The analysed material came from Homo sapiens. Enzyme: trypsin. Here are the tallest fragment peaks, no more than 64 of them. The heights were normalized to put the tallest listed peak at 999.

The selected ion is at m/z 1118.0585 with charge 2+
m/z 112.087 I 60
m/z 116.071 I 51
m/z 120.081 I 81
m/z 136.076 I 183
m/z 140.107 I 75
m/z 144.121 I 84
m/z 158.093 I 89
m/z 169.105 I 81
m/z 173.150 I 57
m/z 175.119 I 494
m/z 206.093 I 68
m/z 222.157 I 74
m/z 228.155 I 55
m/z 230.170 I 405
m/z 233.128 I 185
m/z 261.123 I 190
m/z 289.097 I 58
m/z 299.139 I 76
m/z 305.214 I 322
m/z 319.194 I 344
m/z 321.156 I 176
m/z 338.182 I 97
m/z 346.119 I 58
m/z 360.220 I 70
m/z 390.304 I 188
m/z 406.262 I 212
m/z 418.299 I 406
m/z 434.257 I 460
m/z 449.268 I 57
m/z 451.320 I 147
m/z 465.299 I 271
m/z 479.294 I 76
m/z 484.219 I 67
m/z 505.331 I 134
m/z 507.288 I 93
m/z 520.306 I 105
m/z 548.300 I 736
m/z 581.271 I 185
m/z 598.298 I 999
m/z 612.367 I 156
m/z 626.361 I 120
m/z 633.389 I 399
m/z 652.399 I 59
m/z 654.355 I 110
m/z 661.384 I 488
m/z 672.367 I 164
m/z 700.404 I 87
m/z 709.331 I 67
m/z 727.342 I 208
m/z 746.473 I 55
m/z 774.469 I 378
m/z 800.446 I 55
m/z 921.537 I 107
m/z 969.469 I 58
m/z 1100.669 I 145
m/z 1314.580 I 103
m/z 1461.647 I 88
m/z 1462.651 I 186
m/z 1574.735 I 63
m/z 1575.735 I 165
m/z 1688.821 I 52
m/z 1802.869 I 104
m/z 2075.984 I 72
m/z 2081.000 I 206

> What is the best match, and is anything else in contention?
[TMTpro]-ENILFGC[Carbamidomethyl]QLEEPYYR
Confidence: confident

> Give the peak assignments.
175.119 is y1 | 338.182 is y2 | 598.298 is y4 | 727.342 is y5 | 969.469 is y7 | 1314.580 is y10 | 1461.647 is y11 | 1574.735 is y12 | 434.257 is b1 | 548.300 is b2 | 661.384 is b3 | 774.469 is b4 | 921.537 is b5 | 158.093 is y1-NH3 | 321.156 is y2-NH3 | 484.219 is y3-NH3 | 581.271 is y4-NH3 | 709.331 is y5-H2O | 406.262 is a1 | 520.306 is a2 | 633.389 is a3 | 746.473 is a4 | 233.128 is PY-CO internal | 261.123 is PY internal | 289.097 is C[Carbamidomethyl]Q internal | 346.119 is GC[Carbamidomethyl]Q internal | 112.087 is immonium R-NH3 | 120.081 is immonium F | 136.076 is immonium Y | 305.214 is intact tag

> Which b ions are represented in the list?
b1, b2, b3, b4 and b5.

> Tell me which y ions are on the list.
y1, y2, y4, y5, y7, y10, y11 and y12.

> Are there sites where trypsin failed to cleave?
None.